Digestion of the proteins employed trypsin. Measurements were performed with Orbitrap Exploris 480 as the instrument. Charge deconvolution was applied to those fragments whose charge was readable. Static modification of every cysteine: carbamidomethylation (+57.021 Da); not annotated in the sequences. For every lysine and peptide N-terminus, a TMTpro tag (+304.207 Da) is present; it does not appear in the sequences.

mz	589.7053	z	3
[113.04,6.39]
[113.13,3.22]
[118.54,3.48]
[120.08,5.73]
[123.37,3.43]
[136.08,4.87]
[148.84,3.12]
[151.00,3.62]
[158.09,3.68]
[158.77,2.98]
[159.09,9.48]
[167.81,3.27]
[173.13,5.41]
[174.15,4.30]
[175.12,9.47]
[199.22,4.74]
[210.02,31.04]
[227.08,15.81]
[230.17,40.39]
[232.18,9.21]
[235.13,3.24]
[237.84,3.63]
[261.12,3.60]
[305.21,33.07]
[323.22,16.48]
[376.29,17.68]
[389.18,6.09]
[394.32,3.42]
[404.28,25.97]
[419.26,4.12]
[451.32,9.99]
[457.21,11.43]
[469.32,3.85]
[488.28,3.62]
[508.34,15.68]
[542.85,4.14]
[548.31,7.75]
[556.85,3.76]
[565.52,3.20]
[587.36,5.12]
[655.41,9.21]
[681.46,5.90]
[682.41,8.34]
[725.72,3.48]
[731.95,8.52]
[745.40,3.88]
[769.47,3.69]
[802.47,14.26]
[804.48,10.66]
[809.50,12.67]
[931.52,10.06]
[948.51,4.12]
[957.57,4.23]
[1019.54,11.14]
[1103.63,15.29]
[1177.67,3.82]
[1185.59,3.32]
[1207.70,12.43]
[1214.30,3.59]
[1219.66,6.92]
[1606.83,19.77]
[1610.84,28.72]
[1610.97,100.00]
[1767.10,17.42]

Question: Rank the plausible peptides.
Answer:
#1 VKEFFGK - firm, 99%

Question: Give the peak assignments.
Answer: 120.08 immonium F, 305.21 cleaved tag, 376.29 a1, 404.28 b1, 451.32 y1, 508.34 y2, 556.85 b4^2, 655.41 y3, 682.41 y6^2, 802.47 y4, 931.52 y5, 1767.10 p

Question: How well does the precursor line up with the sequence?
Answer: Using the theoretical m/z of 589.7044, one obtains an error of +1.6 ppm.

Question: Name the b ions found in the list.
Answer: b1 and b4.

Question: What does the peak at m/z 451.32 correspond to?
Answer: The ion y1 gives the peak at m/z 451.32; it corresponds to the last residue (K), charge 1+.

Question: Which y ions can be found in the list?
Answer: y1, y2, y3, y4, y5 and y6.